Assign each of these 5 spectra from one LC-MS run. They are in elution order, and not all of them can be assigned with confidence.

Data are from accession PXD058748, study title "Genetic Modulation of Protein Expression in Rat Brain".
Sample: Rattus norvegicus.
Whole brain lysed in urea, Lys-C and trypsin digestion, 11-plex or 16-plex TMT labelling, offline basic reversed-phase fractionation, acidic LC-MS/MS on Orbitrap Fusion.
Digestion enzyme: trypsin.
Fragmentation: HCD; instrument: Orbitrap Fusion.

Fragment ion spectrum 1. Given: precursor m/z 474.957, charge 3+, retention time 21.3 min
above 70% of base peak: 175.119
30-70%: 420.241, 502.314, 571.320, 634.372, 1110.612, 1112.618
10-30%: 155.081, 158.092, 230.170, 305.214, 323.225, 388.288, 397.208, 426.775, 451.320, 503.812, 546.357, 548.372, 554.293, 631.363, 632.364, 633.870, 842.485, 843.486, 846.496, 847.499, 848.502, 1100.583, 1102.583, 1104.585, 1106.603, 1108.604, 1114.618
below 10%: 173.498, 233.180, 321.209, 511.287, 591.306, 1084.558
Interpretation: [TMTpro]-DK[TMTpro]PGLER - 75%
Assigned peaks: 175.119 = y1 +R, 571.320 = y5, 502.314 = y6^2 +K[TMTpro], 420.241 = b1 +[TMTpro]-D, 426.775 = b2^2 +K[TMTpro], 503.812 = b4^2 +PG, 158.092 = y1-NH3, 554.293 = y5-NH3, 397.208 = PGLE internal, 305.214 = cleaved tag

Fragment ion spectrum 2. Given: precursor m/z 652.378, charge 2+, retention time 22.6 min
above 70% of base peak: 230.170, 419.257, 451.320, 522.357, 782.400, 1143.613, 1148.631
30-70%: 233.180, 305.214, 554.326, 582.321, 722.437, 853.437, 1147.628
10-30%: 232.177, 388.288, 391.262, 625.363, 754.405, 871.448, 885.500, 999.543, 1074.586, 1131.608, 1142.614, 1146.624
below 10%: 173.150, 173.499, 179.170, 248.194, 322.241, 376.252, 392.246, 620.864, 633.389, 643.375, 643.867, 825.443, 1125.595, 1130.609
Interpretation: no reliable match

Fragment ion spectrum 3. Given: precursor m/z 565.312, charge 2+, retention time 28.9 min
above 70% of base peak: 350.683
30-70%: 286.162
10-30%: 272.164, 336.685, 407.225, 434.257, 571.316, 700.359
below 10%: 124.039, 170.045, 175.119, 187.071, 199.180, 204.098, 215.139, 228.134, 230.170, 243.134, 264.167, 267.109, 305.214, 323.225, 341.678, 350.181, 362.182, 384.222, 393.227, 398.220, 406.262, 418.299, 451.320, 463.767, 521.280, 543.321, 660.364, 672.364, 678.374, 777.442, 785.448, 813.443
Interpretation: [TMTpro]-EHELLNA - 60%
Assigned peaks: 204.098 = y2 +NA, 434.257 = b1 +[TMTpro]-E, 571.316 = b2 +H, 700.359 = b3 +E, 813.443 = b4 +L, 407.225 = b4^2, 463.767 = b5^2 +L, 187.071 = y2-NH3, 398.220 = b4-H2O^2, 406.262 = a1, 543.321 = a2, 672.364 = a3, 785.448 = a4, 305.214 = cleaved tag

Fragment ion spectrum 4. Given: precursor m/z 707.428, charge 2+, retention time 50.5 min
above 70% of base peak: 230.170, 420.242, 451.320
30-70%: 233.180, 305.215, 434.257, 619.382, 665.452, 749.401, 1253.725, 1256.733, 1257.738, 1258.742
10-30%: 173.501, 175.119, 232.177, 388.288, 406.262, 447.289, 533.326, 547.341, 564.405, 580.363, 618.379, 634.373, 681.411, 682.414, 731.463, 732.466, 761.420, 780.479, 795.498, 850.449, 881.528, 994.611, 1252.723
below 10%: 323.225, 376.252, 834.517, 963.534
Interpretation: [TMTpro]-DLTDTLK[TMTpro] - 95%
Monoisotopic mass: 1412.8372 Da; Species: Rattus norvegicus
Assigned peaks: 451.320 = y1 +K[TMTpro], 564.405 = y2 +L, 665.452 = y3 +T, 780.479 = y4 +D, 881.528 = y5 +T, 994.611 = y6 +L, 420.242 = b1 +[TMTpro]-D, 533.326 = b2 +L, 634.373 = b3 +T, 749.401 = b4 +D, 850.449 = b5 +T, 963.534 = b6 +L, 305.215 = cleaved tag

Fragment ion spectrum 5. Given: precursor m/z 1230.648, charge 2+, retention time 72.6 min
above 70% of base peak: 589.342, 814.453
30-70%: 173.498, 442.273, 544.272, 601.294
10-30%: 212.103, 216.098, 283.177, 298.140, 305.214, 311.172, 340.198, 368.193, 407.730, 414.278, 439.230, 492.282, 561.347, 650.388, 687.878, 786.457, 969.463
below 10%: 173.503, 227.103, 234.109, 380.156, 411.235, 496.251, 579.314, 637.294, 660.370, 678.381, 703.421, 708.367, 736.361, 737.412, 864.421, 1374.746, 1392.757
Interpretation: [TMTpro]-HFPQPPPSLSVPEAAGPGGVQS - 90%
Monoisotopic mass: 2459.2770 Da; Species: Rattus norvegicus
Assigned peaks: 234.109 = y2 +QS, 544.272 = y6, 601.294 = y7 +G, 969.463 = y11, 442.273 = b1 +[TMTpro]-H, 589.342 = b2 +F, 814.453 = b4 +PQ, 1392.757 = b10, 216.098 = y2-H2O, 1374.746 = b10-H2O, 737.412 = b11-H2O^2, 414.278 = a1, 561.347 = a2, 786.457 = a4, 212.103 = GPG internal, 227.103 = PE internal, 298.140 = PEA internal, 311.172 = PGGV internal, 439.230 = PGGVQ internal, 492.282 = PPPSL internal, 579.314 = PPPSLS internal, 305.214 = cleaved tag